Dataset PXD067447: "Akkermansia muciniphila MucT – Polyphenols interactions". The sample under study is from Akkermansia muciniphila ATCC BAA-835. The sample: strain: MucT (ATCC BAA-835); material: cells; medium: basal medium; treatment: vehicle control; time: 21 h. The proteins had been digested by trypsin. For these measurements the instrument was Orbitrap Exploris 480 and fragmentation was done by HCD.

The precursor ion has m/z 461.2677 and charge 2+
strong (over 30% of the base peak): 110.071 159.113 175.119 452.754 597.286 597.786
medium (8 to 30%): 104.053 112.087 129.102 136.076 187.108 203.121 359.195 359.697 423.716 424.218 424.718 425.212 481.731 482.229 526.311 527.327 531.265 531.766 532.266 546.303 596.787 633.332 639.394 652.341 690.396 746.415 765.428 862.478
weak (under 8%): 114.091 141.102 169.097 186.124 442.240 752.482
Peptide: RLSIGYGR - confident, 99%
Precursor error: +1.8 ppm; Matched intensity: 18%; Cleavages seen: 5 of 7; Order not fixed by the main ion series: S3-G5
Fragment assignments: imm(R-NH3) at 112.087, imm(Y) at 136.076, y1+ at 175.119, precursor-NH3++ at 452.754, b5+ at 527.327, y6+ at 652.341, b6+ at 690.396, y7+ at 765.428